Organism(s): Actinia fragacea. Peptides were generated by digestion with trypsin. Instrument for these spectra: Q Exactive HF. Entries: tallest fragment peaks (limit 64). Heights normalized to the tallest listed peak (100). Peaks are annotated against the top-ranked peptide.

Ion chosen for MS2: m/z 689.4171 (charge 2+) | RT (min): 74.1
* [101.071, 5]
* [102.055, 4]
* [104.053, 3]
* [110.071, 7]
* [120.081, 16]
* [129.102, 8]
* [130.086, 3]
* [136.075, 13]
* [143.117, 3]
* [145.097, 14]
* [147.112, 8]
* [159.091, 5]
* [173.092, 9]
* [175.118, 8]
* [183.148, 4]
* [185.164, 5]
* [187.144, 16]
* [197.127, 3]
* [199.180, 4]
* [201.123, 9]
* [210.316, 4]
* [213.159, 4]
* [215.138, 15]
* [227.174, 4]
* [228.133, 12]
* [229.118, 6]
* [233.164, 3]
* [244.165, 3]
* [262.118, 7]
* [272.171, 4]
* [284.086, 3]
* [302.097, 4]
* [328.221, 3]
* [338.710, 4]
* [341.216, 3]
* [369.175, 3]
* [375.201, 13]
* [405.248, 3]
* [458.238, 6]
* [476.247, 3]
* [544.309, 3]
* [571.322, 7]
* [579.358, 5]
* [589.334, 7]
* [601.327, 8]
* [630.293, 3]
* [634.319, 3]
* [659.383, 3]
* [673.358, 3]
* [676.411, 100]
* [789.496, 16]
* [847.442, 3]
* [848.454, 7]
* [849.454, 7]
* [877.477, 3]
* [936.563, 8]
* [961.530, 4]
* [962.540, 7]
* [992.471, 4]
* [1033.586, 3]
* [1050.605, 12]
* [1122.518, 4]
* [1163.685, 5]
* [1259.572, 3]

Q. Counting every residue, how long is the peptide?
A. Number of residues: 12.

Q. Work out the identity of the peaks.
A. y(1) +R (175.118), y(2) +P (272.171), y(5) +PPI (579.358), y(6) +P (676.411), y(6)++ (338.710), y(7) +I (789.496), y(8) +F (936.563), y(9) +N (1050.605), y(10) +L (1163.685), b(2) +TI (215.138), b(3) +L (328.221), b(5) +NF (589.334), y(6)-NH3 (659.383), y(9)-NH3 (1033.586), b(2)-H2O (197.127), b(5)-H2O (571.322), a(2) (187.144), IL-CO internal (199.180), IL internal (227.174), LN internal (228.133), NF internal (262.118), ILN internal (341.216), LNF internal (375.201), IPPP internal (405.248), immonium F (120.081)

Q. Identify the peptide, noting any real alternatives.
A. TILNFIPPPIPR (confidence 99%)

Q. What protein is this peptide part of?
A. Uncharacterized protein LOC116299586 isoform X1 (LOC116299586, A0A6P8I7W5, Actinia tenebrosa), residues 348 to 359.

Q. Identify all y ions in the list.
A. y1, y2, y5, y6, y7, y8, y9 and y10.

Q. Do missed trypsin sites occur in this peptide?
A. Zero.